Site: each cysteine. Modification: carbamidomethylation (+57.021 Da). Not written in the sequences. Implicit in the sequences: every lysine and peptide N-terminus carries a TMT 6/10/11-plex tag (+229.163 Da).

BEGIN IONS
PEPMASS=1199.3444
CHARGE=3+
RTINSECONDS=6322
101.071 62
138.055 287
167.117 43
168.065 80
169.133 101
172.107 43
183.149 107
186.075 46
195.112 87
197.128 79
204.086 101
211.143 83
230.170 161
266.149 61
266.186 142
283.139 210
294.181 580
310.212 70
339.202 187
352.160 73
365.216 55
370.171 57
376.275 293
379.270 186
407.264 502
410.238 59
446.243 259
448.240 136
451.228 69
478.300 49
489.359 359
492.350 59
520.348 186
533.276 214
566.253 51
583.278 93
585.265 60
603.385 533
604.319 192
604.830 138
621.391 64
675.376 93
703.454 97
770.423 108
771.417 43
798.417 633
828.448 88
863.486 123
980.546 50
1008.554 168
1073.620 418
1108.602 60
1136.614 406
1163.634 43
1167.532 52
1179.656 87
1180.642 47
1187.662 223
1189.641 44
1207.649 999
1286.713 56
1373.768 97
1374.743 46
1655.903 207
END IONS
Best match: TDSPPAPIQAPPVILTLPGQSVNPLCVDIK (99%)
Molecular formula: C157[13C]8H273N37[15N]2O47S
Monoisotopic mass: 3595.0101 Da
Mass error: +0.4 ppm
Backbone bonds with an ion: 14 of 29
Protein match: Inter-alpha-trypsin inhibitor heavy chain 4 (ITIH4, A0ABI7XZM6)
Assigned peaks:
101.07 → Q immonium
167.12 → int. PP-28
169.13 → int. PV-28
183.15 → int. PI-28
195.11 → int. PP
197.13 → int. PV
211.14 → int. PI
230.17 → intact tag
266.15 → int. PPA
283.14 → int. PGQ
294.18 → y3-17^2
310.21 → int. PVI
339.20 → int. PIQ
365.22 → int. APPV
370.17 → int. PGQS
376.28 → y1
407.26 → int. PPVI
410.24 → int. APIQ
446.24 → b2
489.36 → y2
520.35 → int. PPVIL
533.28 → b3
583.28 → int. PGQSVN
585.27 → int. PLCVD
621.39 → int. PPVILT
703.45 → y4
770.42 → a6
771.42 → y12-17^2
798.42 → b6
828.45 → y13^2
863.49 → y5
1008.55 → b8
1073.62 → y7
1136.61 → b9
1179.66 → a10
1187.66 → y8
1189.64 → b10-18
1207.65 → b10
1373.77 → y10
1655.90 → y13

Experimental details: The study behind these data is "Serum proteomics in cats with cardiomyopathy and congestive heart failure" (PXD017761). The sample was obtained from Felis catus. Recorded for this sample: material: serum. Enzymatic digestion was performed using trypsin. Mass spectrometer used: Q Exactive.